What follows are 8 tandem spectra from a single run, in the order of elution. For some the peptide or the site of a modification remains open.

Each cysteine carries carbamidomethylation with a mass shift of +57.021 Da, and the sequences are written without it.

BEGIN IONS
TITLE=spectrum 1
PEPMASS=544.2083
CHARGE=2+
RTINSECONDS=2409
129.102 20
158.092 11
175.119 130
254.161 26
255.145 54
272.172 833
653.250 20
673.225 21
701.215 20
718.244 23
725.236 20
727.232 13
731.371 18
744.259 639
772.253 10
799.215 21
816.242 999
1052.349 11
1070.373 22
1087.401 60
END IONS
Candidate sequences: unassigned

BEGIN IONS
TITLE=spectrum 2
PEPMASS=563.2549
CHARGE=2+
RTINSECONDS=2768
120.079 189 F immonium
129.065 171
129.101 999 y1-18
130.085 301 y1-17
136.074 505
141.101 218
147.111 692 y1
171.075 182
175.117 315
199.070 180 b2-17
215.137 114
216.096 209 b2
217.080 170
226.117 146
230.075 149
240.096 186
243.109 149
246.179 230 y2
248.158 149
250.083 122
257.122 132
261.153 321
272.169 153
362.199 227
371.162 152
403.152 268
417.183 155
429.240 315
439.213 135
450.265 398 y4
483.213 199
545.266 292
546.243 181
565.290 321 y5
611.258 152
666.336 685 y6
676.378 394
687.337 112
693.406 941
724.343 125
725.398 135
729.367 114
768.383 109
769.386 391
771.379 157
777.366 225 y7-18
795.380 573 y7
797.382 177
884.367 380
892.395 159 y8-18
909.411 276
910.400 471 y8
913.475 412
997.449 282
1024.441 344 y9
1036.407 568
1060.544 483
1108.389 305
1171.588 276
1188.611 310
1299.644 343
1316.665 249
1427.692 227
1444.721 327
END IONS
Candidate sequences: {"TNN[Deamidated]ETDGFVK": "85%", "TN[Deamidated]NETDGFVK": "15%"}

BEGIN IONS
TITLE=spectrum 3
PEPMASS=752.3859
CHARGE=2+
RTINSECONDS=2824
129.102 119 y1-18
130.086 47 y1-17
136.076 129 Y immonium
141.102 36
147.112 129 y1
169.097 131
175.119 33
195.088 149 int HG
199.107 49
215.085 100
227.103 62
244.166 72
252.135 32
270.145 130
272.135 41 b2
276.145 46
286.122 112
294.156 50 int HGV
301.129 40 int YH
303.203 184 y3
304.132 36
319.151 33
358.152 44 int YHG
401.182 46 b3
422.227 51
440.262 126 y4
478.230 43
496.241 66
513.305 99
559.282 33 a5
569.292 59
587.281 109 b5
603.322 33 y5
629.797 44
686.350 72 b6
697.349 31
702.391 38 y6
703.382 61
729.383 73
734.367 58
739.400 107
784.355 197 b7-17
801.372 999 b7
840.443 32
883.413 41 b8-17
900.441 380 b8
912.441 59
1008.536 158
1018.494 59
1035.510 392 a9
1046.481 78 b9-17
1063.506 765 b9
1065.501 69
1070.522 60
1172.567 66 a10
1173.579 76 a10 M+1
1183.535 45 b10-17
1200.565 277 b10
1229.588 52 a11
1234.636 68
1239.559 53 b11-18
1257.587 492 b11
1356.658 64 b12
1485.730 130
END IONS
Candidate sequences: {"RDESVVDVYHGVK with an M+1 precursor": "99%"}

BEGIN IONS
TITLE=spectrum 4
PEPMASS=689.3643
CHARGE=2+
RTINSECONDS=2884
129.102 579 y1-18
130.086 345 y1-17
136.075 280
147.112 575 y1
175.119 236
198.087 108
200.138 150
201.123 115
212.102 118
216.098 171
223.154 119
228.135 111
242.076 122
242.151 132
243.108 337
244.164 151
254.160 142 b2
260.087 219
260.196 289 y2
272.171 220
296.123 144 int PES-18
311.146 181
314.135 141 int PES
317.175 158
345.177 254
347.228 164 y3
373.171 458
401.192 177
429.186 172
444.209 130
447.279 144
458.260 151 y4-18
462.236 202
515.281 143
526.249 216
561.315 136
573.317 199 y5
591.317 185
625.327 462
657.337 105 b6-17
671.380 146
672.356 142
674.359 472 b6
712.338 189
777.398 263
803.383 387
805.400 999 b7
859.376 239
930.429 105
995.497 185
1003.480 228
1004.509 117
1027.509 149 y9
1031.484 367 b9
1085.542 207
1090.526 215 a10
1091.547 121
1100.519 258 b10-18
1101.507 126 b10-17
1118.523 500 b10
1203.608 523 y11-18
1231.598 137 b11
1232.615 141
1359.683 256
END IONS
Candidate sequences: {"RPPPPEMPESLK": "99%"}

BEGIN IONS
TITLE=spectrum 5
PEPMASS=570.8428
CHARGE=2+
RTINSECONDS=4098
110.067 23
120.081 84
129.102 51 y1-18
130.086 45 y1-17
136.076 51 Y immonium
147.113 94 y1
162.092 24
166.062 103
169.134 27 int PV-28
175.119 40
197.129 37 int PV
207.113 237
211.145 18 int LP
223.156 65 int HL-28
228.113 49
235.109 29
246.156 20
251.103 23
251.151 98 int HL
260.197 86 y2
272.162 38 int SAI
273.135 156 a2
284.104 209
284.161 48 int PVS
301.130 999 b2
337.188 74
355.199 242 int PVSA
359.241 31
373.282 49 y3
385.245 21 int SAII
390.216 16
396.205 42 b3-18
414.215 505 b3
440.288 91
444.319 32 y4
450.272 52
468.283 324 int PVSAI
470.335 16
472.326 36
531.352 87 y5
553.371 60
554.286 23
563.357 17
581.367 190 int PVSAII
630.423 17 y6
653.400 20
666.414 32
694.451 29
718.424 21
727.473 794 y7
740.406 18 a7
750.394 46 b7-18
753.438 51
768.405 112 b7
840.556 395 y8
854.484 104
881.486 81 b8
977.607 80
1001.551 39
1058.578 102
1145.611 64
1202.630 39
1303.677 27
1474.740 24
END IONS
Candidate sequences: {"YHLPVSAIIK": "75%"}

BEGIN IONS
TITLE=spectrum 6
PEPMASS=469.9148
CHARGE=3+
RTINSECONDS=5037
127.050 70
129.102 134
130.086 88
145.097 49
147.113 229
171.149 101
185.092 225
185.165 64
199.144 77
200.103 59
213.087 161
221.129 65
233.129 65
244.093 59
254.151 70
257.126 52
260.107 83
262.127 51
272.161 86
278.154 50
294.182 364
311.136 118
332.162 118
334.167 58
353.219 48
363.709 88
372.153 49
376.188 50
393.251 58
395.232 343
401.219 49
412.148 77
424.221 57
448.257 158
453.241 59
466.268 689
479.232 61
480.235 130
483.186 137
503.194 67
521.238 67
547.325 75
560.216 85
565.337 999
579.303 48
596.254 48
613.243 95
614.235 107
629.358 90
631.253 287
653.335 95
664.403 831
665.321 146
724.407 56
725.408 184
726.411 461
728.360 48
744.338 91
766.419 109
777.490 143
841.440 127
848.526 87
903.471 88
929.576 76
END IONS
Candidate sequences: unassigned

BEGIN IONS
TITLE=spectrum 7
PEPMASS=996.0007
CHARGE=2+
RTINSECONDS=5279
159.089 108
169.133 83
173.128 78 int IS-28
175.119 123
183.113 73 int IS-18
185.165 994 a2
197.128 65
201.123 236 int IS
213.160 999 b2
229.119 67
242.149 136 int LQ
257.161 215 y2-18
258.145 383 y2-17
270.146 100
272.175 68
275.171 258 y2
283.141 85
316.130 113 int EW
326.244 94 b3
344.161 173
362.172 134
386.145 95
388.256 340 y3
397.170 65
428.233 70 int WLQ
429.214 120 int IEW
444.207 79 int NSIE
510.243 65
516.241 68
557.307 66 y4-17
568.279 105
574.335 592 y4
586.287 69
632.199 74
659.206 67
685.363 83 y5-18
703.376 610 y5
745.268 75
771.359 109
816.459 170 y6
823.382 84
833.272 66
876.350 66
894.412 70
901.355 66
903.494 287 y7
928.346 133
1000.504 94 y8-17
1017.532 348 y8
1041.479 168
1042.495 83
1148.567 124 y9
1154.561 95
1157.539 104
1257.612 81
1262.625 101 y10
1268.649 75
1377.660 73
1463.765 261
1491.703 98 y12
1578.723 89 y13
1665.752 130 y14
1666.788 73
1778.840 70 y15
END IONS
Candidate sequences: {"IVISSNN[Deamidated]NMNSIEWLQK": "80%", "IVISSN[Deamidated]NNMNSIEWLQK": "15%", "IVISSNNN[Deamidated]MNSIEWLQK": "5%"}

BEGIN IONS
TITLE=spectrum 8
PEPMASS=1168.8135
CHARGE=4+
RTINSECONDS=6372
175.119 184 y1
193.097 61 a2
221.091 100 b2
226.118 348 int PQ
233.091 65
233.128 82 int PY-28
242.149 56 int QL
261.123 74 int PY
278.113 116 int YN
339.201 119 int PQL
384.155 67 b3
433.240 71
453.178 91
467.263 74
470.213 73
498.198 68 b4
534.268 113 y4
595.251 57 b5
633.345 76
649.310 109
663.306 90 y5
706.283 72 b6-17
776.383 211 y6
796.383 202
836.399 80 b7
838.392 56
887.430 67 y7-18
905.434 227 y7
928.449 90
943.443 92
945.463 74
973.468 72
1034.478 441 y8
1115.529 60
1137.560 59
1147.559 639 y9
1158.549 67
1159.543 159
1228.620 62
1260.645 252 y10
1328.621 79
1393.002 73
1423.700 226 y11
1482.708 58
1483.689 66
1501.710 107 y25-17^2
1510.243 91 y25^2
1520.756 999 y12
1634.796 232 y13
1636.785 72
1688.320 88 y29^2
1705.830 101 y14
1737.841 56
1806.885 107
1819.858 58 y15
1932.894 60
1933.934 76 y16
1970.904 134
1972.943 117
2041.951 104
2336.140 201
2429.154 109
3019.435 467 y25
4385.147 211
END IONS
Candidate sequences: {"YGYNPQLQFAN[Deamidated]GEAVPARPHNYHINNANPYLLEELEMLDR": "80%"}

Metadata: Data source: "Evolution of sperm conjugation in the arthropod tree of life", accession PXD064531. Digestion protease: trypsin. Spectra were acquired on Orbitrap Fusion Lumos.